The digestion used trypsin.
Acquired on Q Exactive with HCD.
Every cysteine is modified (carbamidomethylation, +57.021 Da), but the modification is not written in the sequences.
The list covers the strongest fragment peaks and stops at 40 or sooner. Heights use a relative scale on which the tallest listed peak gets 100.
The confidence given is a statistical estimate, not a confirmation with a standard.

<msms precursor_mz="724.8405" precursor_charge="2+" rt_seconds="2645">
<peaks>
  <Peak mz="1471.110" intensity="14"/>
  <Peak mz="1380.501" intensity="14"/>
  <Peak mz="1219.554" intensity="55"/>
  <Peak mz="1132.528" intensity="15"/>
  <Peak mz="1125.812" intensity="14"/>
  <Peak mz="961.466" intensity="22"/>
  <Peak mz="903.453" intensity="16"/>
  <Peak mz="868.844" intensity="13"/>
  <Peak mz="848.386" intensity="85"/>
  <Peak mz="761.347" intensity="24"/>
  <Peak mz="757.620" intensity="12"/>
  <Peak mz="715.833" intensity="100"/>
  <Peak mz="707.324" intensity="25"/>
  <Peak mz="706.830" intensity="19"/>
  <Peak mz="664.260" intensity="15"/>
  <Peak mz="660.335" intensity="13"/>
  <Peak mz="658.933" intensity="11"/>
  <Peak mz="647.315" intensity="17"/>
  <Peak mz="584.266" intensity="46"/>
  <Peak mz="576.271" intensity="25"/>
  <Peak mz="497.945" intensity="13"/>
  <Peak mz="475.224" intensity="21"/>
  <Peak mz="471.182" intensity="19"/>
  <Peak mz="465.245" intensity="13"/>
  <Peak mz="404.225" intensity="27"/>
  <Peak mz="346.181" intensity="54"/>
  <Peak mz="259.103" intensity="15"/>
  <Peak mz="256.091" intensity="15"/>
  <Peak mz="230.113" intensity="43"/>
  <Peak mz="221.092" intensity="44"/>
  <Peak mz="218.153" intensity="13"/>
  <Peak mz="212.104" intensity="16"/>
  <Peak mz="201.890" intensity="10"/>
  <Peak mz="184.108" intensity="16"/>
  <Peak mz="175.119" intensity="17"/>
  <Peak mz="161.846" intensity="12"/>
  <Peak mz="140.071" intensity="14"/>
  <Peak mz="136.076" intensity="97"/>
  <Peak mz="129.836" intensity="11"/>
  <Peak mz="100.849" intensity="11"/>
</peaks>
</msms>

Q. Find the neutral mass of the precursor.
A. The m/z less the proton mass (1.00728), all multiplied by 2, is 1447.666 Da.

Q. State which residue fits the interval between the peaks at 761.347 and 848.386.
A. A difference of 87.039 is observed; it matches serine (S), residue mass 87.032.

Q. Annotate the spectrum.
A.
175.12: y1 +R
346.18: y3 +GN
475.22: y4 +E
576.27: y5 +T
761.35: y7 +NA
848.39: y8 +S
961.47: y9 +L
1132.53: y11 +GN
1219.55: y12 +S
230.11: b2 +QT
212.10: b2-H2O
471.18: b5-NH3
584.27: b6-NH3
715.83: precursor-H2O++
259.10: internal SGN

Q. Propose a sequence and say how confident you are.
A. QTSGNLSNATEGNR (99%)

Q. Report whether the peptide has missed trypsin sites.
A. There are none.

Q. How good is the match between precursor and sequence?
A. By calculation the m/z is 724.8399, which means an error of +0.9 ppm.